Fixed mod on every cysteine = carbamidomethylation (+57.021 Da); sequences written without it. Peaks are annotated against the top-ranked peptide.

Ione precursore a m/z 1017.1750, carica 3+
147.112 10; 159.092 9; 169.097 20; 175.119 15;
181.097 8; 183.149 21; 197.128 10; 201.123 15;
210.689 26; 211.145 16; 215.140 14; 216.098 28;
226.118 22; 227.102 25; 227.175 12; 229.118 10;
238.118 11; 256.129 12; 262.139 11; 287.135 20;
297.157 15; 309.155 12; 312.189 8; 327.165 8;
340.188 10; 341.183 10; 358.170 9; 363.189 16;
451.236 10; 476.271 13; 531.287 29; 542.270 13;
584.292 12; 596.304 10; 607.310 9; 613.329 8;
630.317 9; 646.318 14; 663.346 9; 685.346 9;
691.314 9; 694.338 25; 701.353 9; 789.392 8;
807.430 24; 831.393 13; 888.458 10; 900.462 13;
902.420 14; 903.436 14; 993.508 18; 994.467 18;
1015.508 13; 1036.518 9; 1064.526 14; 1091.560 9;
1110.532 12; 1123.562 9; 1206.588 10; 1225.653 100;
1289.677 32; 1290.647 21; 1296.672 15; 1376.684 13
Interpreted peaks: 147.112 y1 | 262.139 y2 | 363.189 y3 | 476.271 y4 | 607.310 y5 | 694.338 y6 | 807.430 y7 | 993.508 y8 | 1064.526 y9 | 1289.677 y11 | 1376.684 y12 | 216.098 b2 | 287.135 b3 | 358.170 b4 | 701.353 b7 | 900.462 b9 | 584.292 b6-H2O | 297.157 PQA internal | 159.092 imm W
Proposed sequence: SQAAMLVQAFAAVEAGQSPQAWLSMLTDK
Reliability: almost certain, 99%
Mods: none | Calculated mass: 3048.5049 Da | Precursor mass error: -0.6 ppm | Bond coverage: 16 of 28 | Measured neutral mass: 3048.503 Da

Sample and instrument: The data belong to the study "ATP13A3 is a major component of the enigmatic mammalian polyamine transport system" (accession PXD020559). The specimen is from Cricetulus griseus. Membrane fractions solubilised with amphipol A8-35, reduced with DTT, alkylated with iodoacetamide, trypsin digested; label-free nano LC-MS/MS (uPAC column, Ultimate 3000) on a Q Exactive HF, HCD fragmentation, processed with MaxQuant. Sample details: strain: CHO cells; material: cells; extract: membrane fraction. Digestion of the proteins employed trypsin. Instrument for these spectra: Q Exactive HF. Fragment m/z values are singly charged equivalents where a charge could be assigned, and as recorded otherwise.